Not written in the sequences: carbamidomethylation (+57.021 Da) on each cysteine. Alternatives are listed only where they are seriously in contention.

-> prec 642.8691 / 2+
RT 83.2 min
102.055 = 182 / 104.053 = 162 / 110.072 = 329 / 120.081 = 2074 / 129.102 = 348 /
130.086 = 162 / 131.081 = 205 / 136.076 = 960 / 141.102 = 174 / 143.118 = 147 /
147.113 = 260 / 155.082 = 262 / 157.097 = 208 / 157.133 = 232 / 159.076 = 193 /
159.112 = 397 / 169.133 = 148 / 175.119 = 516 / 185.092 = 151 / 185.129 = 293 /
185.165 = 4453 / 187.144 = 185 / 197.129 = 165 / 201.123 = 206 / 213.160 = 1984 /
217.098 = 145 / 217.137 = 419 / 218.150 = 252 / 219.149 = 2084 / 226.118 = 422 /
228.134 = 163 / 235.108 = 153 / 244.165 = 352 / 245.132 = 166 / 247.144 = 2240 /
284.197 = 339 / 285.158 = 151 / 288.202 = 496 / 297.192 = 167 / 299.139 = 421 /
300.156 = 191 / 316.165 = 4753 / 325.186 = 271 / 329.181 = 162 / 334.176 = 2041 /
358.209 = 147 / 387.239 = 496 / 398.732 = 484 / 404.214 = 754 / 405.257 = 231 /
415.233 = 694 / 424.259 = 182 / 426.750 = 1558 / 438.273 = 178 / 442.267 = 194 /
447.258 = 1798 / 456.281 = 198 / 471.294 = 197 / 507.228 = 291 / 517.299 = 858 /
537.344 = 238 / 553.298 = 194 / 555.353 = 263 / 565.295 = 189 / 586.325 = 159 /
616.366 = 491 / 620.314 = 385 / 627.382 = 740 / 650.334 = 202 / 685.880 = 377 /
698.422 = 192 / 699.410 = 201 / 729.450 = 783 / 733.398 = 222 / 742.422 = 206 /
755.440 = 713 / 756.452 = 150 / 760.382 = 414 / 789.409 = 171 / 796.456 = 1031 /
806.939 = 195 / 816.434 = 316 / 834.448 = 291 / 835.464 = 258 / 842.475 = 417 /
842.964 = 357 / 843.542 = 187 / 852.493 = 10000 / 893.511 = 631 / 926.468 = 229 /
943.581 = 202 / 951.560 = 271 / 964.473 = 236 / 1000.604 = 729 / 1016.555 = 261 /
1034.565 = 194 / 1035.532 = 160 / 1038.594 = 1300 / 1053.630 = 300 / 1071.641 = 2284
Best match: VFSVPGAPLEIR, near certain
Modified residues: none | Molecular formula: C60H97N15O16 | Precursor mass error: -0.1 ppm | Explained intensity: 50% | Bonds covered: 8 of 11 | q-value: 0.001 | Residues whose order the peaks leave open: V1-F2, P8-E10
Identified fragments: 852.49 y8, 316.17 b3-H2O, 247.14 b2, 219.15 a2, 120.08 Imm-F, 334.18 b3, 426.75 y8^2, 1038.59 y10, 627.38 y5, 755.44 y7, 415.23 b4-H2O, 175.12 y1, 288.20 y2, 226.12 PGA internal, 951.56 y9, 325.19 VPGA internal, 155.08 PG internal, 835.46 y8-NH3, 698.42 y6, 565.30 PGAPLE internal, 102.06 Imm-E, 197.13 VP internal, 235.11 FS internal, 169.13 VP-CO internal, 217.10 FS-H2O internal
Likely also present: SANPHILTLSPPLDLNPK [z=3] - 147.11 y1, 159.08 b2, 244.17 y2, 358.21 y3, 471.29 y4, 507.23 b5, 620.31 b6, 733.40 b7, 796.46 y7, 834.45 b8, 893.51 y8, 1034.57 b10

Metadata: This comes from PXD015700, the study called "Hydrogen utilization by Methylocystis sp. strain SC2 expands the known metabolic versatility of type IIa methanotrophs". The specimen is from Methylocystis hydrogenophila. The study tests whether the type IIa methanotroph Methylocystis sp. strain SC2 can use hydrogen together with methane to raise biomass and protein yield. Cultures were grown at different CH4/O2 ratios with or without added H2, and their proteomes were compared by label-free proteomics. The sample: strain: SC2; material: cells. The digest was prepared with trypsin. The instrument was Q Exactive.